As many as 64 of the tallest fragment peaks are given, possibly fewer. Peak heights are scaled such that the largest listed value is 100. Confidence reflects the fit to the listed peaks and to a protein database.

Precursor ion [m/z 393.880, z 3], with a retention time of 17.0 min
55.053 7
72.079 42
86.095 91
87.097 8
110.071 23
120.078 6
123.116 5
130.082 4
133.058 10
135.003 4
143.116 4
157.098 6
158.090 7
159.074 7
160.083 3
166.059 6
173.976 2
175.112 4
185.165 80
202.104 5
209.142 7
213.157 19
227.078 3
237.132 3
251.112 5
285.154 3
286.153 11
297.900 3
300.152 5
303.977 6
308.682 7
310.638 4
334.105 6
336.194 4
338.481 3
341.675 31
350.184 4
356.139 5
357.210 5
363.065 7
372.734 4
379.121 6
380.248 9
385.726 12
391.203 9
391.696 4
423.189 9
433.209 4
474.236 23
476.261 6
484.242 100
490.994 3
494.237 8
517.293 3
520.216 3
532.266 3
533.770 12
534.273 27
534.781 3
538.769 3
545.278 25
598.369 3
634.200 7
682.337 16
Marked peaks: 474.236 (y4), 545.278 (y5), 682.337 (y6), 341.675 (y6 2+), 391.203 (y7 2+), 484.242 (y9 2+), 533.770 (y10 2+), 213.157 (b2), 158.090 (y1-NH3), 286.153 (y2-NH3), 185.165 (a2), 157.098 (int. VG), 237.132 (int. VH), 72.079 (imm. V), 86.095 (imm. L/I), 110.071 (imm. H), 87.097 (imm. L/I 13C)
Putative peptide: LVGEVHAGNQR (prob. 99%)
Modified residues: none
Theoretical neutral mass: 1178.6156 Da
Share of listed intensity explained: 66%
Bond coverage: 6 of 10
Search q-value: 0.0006
Protein match: Enolase (eno, I3R8A0)
Residues: 68-78
Species: Haloferax mediterranei
Order taken from the database: G3-E4, G8-R11

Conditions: This sample is of Haloferax mediterranei ATCC 33500 origin. Recorded for this sample: strain: R-4 (ATCC 33500); material: membrane fraction (detergent micelles); genotype: wild type; treatment: anaerobic with 50 mM nitrate (denitrifying); time: 6 days anaerobic incubation; medium: 20% salt water with 0.5% yeast extract; extract: Triton X-100 solubilised membrane proteins; method: reversed-phase peptide LC, positive ESI QTOF, Auto MS/MS. The peptides result from digestion with trypsin. Fragmentation was carried out by CID.